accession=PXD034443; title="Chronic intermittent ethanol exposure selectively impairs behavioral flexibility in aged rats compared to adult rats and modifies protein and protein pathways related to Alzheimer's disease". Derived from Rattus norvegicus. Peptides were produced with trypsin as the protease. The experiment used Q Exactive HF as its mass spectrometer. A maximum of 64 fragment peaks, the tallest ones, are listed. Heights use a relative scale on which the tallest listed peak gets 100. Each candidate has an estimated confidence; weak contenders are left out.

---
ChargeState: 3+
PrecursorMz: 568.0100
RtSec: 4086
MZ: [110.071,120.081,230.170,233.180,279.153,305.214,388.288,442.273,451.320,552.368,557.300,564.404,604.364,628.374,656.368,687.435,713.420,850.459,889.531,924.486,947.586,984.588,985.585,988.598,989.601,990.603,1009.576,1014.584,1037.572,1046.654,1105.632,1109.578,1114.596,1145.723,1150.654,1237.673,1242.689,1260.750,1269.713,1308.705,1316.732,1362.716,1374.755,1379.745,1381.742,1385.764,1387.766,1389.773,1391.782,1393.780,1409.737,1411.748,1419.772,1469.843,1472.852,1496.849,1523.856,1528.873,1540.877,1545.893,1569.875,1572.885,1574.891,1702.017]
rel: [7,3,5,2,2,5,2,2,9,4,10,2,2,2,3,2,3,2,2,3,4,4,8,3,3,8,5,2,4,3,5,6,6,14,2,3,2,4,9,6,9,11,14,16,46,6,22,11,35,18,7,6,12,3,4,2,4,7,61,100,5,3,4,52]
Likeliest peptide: unidentified
Precursor neutral mass: 1701.008 Da